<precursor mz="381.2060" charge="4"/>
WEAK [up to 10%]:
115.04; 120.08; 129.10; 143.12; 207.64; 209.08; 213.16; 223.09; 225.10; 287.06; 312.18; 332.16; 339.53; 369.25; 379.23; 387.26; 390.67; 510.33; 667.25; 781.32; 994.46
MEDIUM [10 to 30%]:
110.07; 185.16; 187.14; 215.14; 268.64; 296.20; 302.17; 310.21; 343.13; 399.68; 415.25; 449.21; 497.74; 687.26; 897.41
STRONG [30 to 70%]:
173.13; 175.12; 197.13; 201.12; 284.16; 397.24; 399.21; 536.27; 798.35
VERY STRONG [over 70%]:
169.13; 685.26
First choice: ISLTIPVIC[+45.9877]HSHR, 0.99
Molecular formula: C66H112N20O17S2
Monoisotopic mass: 1520.7956 Da
Backbone bonds with an ion: 10 of 12
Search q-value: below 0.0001
Precursor neutral mass: 1520.795 Da
Annotated peaks: y1 at 175.12, y2 at 312.18, y3 at 399.21, y4 at 536.27, y4++ at 268.64, y5 at 685.26, y5++ at 343.13, y6 at 798.35, y6++ at 399.68, y7 at 897.41, y7++ at 449.21, y8 at 994.46, y8++ at 497.74, y8+++ at 332.16, b2 at 201.12, b4 at 415.25, y5-H2O at 667.25, y6-NH3 at 781.32, y6-H2O++ at 390.67, b3-H2O at 296.20, b4-H2O at 397.24, b5-H2O at 510.33, a2 at 173.13, a4 at 387.26, int PV-CO at 169.13, int VI-CO at 185.16, int LT-CO at 187.14, int PV at 197.13, int VI at 213.16, int LT at 215.14, int HS at 225.10, int SLT-H2O at 284.16, int C[+45.9877]H at 287.06, int SLT at 302.17, int IPV at 310.21, immonium H at 110.07

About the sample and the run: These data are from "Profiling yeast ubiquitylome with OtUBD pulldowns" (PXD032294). Derived from Saccharomyces cerevisiae. Sample details: material: whole cell lysate, affinity pulldown eluate; medium: YPD; time: mid-exponential phase. enzyme=trypsin. Instrument = Q Exactive.